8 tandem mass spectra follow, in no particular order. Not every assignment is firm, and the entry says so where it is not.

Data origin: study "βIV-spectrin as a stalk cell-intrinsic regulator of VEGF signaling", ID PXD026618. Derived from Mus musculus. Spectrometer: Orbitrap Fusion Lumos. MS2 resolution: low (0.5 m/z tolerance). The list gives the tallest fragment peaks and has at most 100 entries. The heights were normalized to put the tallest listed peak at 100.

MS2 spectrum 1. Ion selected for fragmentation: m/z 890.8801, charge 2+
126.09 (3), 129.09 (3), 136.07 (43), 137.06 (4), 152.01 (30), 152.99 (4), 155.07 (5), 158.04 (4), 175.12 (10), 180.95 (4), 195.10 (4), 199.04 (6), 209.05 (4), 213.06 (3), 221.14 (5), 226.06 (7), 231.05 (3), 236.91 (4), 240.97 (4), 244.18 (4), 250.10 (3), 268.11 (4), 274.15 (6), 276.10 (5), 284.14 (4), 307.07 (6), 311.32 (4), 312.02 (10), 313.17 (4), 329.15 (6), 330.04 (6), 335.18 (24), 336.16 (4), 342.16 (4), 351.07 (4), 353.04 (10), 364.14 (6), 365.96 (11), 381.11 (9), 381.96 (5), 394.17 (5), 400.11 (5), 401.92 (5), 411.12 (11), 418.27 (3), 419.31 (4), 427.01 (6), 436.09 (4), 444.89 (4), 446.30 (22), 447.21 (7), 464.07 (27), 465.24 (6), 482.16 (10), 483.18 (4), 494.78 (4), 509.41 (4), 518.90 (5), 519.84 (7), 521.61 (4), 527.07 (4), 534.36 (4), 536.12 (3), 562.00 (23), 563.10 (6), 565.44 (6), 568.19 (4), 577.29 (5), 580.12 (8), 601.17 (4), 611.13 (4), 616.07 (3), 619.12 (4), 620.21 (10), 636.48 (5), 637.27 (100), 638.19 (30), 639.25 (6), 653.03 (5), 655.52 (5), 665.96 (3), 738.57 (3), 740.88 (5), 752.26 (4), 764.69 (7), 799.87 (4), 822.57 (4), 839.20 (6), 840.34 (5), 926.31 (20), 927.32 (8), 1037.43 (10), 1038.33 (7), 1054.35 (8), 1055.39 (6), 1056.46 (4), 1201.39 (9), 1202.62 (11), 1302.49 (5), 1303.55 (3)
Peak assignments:
ion	m/z
y1-NH3+	158.04
y1+	175.12
b2-H2O+	180.95
b2+	199.04
b3-H3PO4+	268.11
y2+	274.15
b3+	365.96
b4-H3PO4+	381.11
y3-NH3+	394.17
y3+	411.12
y8++	464.07
b5-H3PO4+	482.16
b5-H3PO4+ M+1	483.18
b5-H2O+	562.00
b5+	580.12
y5-NH3+	620.21
y5+	637.27
y5+ M+1	638.19
y6+	752.26
y7+	839.20
y8+	926.31
y8+ M+1	927.32
y9-NH3+	1037.43
y9-NH3+ M+1	1038.33
y9+	1054.35
y9+ M+1	1055.39
y10+	1201.39
y11+	1302.49
y11+ M+1	1303.55
Proposed sequence: (-17.03)-QSS(+79.97)LTFQSSDPEHVR
Assignment confidence: strong, 85%
Runners-up: (-17.03)-QS(+79.97)SLTFQSSDPEHVR (very weak, 10%)
The site of the modification is ambiguous.
Chemical formula: C72H110N21O30P; Error: -0.5 ppm; Species: Mus musculus; Measured neutral mass: 1779.746 Da

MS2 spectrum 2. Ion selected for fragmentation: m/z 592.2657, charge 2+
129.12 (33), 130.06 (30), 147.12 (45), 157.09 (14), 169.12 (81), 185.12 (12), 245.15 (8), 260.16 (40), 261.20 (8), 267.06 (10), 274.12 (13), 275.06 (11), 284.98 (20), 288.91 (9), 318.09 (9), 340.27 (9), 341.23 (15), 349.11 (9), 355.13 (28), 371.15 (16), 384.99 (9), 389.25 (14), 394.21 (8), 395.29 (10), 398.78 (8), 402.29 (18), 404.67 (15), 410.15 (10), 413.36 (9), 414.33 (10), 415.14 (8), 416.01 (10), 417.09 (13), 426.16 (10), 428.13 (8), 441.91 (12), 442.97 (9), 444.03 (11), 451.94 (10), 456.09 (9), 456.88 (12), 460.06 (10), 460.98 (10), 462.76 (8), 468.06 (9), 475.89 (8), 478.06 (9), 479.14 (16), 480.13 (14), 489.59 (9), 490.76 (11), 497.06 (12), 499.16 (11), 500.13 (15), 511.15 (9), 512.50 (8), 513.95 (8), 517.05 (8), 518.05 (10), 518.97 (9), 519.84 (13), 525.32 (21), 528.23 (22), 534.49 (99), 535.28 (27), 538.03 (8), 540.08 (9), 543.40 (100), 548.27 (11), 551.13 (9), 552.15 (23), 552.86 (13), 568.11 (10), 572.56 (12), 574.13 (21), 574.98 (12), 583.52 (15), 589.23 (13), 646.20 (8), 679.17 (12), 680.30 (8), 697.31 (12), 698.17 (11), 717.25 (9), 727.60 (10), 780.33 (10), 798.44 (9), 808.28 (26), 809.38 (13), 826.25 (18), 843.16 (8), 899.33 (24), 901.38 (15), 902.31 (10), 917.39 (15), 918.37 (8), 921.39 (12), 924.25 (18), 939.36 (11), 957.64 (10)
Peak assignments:
ion	m/z
y1-H2O+	129.12
y1+	147.12
b2-NH3+	267.06
b3-H2O+	395.29
b3+	413.36
p-H3PO4++	543.40
p-H2O++	583.52
b8-H3PO4+	939.36
Proposed sequence: (+42.01)-QLEEES(+79.97)KAK
Assignment confidence: strong, 85%
Runners-up: none of these (very weak, 15%)
Chemical formula: C46H79N12O22P; Error: -0.1 ppm; Measured neutral mass: 1182.517 Da

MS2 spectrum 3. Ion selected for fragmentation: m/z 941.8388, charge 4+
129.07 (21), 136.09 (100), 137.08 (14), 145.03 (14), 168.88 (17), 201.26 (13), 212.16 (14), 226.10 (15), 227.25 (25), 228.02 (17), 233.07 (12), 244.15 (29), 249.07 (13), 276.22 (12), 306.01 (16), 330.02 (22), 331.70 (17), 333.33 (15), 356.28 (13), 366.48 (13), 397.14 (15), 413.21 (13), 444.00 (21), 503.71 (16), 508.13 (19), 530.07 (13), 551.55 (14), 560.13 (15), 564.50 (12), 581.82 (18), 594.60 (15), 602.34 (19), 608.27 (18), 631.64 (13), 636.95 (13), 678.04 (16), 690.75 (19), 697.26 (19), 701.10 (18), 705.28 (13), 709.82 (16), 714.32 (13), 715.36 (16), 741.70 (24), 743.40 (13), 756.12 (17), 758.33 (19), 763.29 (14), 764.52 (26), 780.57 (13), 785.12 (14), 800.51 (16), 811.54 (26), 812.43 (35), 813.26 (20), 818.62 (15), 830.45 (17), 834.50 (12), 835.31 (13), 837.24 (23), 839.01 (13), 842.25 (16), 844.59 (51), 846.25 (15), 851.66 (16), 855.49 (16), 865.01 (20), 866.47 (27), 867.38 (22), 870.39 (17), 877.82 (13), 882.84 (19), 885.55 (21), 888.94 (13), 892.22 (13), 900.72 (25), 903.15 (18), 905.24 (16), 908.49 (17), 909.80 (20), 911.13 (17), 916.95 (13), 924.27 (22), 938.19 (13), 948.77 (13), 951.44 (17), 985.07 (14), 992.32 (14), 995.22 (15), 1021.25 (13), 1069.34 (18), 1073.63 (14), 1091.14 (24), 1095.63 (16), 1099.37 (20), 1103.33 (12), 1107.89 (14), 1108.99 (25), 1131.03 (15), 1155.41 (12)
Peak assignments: -
Proposed sequence: unassigned
Measured neutral mass: 3763.326 Da

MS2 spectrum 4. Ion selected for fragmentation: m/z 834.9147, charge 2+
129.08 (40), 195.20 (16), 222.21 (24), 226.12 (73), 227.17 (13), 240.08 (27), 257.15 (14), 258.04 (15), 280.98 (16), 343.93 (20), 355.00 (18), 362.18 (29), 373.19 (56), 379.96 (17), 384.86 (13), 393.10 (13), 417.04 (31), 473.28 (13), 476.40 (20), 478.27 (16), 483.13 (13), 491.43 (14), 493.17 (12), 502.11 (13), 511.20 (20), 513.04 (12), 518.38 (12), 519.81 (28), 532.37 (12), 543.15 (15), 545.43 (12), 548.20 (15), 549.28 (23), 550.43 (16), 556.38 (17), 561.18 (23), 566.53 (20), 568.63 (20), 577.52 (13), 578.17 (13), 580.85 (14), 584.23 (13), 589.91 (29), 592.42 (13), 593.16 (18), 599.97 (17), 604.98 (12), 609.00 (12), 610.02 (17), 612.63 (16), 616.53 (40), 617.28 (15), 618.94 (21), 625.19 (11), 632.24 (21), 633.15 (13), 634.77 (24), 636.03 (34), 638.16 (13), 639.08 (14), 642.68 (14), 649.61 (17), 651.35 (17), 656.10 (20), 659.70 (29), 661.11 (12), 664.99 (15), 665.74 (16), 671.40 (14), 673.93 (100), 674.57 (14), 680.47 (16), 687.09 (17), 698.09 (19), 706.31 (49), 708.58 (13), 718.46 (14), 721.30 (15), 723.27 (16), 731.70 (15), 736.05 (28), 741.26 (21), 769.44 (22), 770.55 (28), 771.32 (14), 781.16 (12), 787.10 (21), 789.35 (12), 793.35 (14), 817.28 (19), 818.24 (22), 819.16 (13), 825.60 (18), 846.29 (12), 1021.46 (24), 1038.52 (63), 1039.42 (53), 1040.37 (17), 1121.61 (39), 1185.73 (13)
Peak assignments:
ion	m/z
y1-H2O+	129.08
b2-H2O+	240.08
y2-H2O+	257.15
b2+	258.04
b3+	355.00
y3+	362.18
b4+	483.13
y5+	561.18
y6+	632.24
y13++	706.31
y7+	769.44
p-H2O++	825.60
y10+	1038.52
y10+ M+1	1039.42
y11+	1185.73
Proposed sequence: EKPQM(+15.99)PTAHAAQSQK with an M+1 precursor
Assignment confidence: very strong, 98%
Chemical formula: C69H114N22O24S; Species: Mus musculus; Measured neutral mass: 1667.815 Da (M+1 peak)

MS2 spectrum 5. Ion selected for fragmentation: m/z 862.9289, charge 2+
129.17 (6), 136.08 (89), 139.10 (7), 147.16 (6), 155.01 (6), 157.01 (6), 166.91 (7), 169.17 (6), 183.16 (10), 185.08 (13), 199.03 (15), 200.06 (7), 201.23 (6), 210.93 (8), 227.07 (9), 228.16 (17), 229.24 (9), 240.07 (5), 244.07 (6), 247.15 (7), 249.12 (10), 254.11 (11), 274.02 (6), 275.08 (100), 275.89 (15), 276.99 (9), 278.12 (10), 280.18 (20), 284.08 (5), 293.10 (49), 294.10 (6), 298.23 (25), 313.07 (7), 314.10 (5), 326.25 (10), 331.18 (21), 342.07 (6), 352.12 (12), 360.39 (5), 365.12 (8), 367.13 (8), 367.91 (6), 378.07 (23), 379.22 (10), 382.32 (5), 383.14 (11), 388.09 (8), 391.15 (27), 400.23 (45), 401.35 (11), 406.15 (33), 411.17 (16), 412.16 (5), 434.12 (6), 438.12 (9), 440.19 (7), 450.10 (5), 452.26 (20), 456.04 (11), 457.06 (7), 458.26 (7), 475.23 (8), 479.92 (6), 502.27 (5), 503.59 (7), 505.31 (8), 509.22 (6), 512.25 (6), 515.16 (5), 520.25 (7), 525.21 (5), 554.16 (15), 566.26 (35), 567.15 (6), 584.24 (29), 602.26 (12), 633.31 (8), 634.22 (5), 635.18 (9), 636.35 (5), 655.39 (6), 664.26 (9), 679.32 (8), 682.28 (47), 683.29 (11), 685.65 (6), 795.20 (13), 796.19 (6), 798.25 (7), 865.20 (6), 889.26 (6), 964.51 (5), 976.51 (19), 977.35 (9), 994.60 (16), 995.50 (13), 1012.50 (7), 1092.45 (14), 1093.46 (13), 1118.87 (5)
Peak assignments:
ion	m/z
y1-H2O+	129.17
imm(Y)	136.08
y1+	147.16
b2-H2O+	275.08
b2+	293.10
y3+	331.18
b3-H2O+	388.09
y4-H3PO4+	400.23
y4-H3PO4+ M+1	401.35
b3+	406.15
b4-H2O+	502.27
b4+	520.25
y6-H3PO4+	584.24
b5+	633.31
y6-H2O+	664.26
y6+	682.28
y6+ M+1	683.29
y10-H3PO4+	994.60
y9+	995.50
y10+	1092.45
Proposed sequence: (+42.01)-SYINLPTVLPSS(+79.97)PSK
Assignment confidence: weak, 55%
Runners-up: (+42.01)-SYINLPTVLPSSPS(+79.97)K (very weak, 35%)
The site of the modification is ambiguous.
Species: Mus musculus; Measured neutral mass: 1723.843 Da

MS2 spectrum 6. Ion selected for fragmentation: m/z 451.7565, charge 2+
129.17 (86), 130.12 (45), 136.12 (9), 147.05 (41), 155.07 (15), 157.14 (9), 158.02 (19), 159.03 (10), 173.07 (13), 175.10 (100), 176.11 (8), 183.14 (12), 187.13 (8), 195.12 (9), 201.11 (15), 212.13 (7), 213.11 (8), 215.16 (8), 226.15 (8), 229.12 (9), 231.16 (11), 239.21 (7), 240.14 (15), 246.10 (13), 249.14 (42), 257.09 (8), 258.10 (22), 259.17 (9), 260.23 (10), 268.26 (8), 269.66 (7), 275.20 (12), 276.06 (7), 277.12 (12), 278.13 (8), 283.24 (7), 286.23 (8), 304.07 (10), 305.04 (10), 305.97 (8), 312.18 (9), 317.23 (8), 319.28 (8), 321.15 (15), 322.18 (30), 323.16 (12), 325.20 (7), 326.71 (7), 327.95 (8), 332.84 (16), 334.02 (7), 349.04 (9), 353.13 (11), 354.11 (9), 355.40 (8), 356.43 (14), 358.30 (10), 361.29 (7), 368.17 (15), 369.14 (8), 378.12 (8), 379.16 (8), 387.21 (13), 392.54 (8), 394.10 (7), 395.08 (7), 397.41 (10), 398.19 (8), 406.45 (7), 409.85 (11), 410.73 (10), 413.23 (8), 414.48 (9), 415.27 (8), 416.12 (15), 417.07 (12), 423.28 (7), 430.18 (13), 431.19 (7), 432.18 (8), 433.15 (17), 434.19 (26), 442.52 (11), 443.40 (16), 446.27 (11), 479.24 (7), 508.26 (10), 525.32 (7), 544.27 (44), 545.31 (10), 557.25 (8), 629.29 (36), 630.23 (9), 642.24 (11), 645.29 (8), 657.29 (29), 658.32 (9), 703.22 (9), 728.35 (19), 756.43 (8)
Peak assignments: -
Proposed sequence: not identified
Measured neutral mass: 901.498 Da

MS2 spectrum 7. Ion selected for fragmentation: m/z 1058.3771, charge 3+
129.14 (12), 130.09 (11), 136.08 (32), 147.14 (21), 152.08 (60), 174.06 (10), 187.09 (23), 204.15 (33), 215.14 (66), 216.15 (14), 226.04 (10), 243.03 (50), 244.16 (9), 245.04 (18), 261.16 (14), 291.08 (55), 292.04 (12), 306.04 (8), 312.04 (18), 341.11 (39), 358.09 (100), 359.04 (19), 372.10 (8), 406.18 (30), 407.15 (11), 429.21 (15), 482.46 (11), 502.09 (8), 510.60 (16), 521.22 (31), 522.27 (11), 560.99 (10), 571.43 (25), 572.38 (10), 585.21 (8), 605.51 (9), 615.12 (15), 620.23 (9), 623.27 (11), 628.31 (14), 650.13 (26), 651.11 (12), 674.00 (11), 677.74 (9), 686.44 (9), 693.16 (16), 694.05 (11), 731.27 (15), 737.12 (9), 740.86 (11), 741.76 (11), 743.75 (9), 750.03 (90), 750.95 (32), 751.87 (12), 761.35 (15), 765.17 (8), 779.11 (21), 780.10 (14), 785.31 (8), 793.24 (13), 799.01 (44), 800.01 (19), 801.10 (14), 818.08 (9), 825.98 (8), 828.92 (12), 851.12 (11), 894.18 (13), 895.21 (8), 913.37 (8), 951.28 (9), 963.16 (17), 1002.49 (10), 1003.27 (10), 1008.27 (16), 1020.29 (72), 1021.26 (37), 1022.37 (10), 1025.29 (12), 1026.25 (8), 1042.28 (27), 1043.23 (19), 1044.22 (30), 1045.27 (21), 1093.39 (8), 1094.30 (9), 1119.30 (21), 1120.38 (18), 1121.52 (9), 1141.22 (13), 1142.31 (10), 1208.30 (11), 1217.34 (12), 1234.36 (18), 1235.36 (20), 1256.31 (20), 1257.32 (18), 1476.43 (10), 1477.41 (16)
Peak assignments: -
Proposed sequence: no reliable match
Measured neutral mass: 3172.109 Da

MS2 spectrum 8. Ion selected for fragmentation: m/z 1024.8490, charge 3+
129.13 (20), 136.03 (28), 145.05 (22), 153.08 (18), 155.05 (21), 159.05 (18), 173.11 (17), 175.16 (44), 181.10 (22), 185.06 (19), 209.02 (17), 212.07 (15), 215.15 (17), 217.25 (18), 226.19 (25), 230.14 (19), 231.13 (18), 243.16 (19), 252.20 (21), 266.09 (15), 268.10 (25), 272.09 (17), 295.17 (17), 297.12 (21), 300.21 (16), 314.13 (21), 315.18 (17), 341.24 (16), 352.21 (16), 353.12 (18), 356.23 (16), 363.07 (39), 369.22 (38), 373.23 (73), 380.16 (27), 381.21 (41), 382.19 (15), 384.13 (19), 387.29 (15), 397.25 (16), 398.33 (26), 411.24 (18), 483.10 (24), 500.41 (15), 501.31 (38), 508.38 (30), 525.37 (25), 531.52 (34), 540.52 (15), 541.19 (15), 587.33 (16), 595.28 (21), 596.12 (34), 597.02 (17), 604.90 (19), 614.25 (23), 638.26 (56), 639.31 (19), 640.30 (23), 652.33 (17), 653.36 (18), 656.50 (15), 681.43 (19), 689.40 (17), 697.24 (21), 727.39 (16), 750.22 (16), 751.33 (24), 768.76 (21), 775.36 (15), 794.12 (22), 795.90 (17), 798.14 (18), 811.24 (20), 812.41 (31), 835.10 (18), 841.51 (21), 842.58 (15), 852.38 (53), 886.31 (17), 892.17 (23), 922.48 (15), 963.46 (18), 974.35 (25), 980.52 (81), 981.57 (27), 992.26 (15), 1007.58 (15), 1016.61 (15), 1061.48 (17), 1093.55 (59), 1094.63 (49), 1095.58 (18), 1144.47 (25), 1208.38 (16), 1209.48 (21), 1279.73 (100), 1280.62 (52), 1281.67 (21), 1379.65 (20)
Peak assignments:
ion	m/z
imm(Y)	136.03
imm(W)	159.05
y1+	175.16
b2+	226.19
b3+	297.12
y3-NH3+	356.23
y3+	373.23
b4-NH3+	381.21
b4-NH3+ M+1	382.19
y4+	501.31
b6-H2O+	595.28
y5+	638.26
y5+ M+1	639.31
y6+	751.33
y13++	775.36
y7+	852.38
y8+	980.52
y8+ M+1	981.57
b10-H2O+	1061.48
y9+	1093.55
y9+ M+1	1094.63
b11-NH3+	1209.48
y10+	1279.73
y10+ M+1	1280.62
Proposed sequence: QPATQSDTYSM(+15.99)LALGNVWLQTLHQPTR
Assignment confidence: very strong, 99%
Chemical formula: C134H210N38O43S; Error: +3.8 ppm; Species: Mus musculus; Measured neutral mass: 3071.525 Da